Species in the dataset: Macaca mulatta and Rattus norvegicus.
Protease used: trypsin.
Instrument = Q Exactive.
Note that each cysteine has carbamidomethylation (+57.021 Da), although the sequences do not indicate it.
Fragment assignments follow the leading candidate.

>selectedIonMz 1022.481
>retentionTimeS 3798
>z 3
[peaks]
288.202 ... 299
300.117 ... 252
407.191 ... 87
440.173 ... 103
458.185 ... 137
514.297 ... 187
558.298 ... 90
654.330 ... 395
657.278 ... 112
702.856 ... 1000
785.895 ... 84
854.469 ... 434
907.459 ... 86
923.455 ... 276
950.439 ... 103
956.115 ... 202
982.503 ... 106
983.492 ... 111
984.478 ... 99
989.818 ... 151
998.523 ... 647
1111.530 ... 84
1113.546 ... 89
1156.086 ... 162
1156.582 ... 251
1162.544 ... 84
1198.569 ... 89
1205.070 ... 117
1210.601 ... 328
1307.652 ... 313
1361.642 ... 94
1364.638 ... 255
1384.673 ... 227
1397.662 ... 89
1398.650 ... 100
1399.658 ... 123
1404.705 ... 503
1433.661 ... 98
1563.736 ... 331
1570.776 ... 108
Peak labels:
- 288.202: y2 +IR
- 514.297: y4 +PE
- 854.469: y8
- 998.523: y10 +GS
- 1113.546: y11 +D
- 1210.601: y12 +P
- 1307.652: y13 +P
- 654.330: y13²⁺
- 1404.705: y14 +P
- 702.856: y14²⁺
- 1205.070: y23²⁺
- 1433.661: y28²⁺
- 956.115: y28³⁺
- 657.278: b7
- 1397.662: b14
- 1570.776: y16-H3PO4
- 785.895: y16-H3PO4²⁺
- 1156.086: y23-H3PO4²⁺
- 1384.673: y28-H3PO4²⁺
- 1563.736: b16-H3PO4
- 989.818: precursor-H3PO4³⁺
- 300.117: internal PSD
- 407.191: internal PPPD
- 458.185: internal PSDSA
- 1156.582: y23-H3PO4²⁺ M+1
Suggested sequence: AQPSDSAPEKGNKSPS(ph)PPPDGSPAATPEIR (85%)
Mods: phosphorylation on S16
Backbone bonds with an ion: 11 of 29
Protein's organism: Rattus norvegicus
Residues the ladder does not order: A1-Q2, P3-A7, P8-S14, P15-S16, G21-S22, P23-T26, P27-E28, I29-R30